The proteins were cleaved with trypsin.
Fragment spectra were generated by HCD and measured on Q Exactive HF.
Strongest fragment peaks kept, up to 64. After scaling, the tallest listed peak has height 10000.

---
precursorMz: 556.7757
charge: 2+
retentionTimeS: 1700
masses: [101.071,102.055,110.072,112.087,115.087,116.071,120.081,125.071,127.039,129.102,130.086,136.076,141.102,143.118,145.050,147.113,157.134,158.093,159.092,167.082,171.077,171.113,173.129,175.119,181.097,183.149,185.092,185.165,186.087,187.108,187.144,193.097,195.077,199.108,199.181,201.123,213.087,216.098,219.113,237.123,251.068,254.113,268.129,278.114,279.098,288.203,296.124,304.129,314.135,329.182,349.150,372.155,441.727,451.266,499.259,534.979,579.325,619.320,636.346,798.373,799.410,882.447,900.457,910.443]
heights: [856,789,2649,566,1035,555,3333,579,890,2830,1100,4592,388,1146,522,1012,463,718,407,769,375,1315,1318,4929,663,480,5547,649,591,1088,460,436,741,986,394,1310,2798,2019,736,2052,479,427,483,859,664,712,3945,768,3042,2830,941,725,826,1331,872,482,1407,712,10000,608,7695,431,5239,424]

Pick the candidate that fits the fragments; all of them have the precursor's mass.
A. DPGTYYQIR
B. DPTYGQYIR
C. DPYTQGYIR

Answer: B
In terms of matched b and y ions, the counts are 6 for A, 10 for B and 7 for C.

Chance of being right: 99%
Assigned peaks: 101.07 Q immonium | 112.09 R-17 immonium | 136.08 Y immonium | 158.09 y(1)-17 | 171.11 int. PT-28 | 175.12 y(1) | 181.10 int. PT-18 | 185.09 a(2) | 186.09 int. GQ | 195.08 b(2)-18 | 199.11 int. PT | 213.09 b(2) | 288.20 y(2) | 296.12 b(3)-18 | 314.14 b(3) | 349.15 int. YGQ | 441.73 y(7)-18^2 | 451.27 y(3) | 499.26 y(8)^2 | 579.33 y(4) | 619.32 y(5)-17 | 636.35 y(5) | 799.41 y(6) | 882.45 y(7)-18 | 900.46 y(7)